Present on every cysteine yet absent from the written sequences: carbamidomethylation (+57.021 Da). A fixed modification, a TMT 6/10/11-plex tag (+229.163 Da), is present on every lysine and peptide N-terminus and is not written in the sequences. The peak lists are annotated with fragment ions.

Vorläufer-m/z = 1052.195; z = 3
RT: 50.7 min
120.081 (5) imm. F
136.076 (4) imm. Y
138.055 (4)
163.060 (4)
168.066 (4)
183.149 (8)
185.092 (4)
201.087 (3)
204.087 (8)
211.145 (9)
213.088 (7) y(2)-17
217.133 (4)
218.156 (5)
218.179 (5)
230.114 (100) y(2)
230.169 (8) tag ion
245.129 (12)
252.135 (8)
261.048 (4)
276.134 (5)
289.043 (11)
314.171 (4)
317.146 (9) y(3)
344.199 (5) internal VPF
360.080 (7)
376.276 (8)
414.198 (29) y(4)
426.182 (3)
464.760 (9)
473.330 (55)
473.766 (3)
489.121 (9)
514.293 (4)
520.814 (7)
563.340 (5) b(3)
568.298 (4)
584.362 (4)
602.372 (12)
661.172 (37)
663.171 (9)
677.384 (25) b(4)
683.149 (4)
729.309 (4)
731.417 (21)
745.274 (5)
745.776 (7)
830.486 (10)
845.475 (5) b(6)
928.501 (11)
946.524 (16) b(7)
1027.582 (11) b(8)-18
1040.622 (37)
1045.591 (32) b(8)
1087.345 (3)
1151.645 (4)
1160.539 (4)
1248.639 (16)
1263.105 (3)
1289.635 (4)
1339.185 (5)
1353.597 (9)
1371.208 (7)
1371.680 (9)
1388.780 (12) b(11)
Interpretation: IGYNPATVPFVPISGWHGDNM(ox)LEPSPN, possible / IGYNPATVPFVPISGW(ox)HGDNMLEPSPN, unlikely / IGYNPATVPFVP(ox)ISGWHGDNMLEPSPN, unlikely
Precursor neutral mass: 3153.563 Da

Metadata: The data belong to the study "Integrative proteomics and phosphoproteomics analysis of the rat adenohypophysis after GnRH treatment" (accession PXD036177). Sample origin: Rattus norvegicus. Proteins were subjected to digestion with trypsin. The measurements used Q Exactive HF as the mass spectrometer and HCD for fragmentation.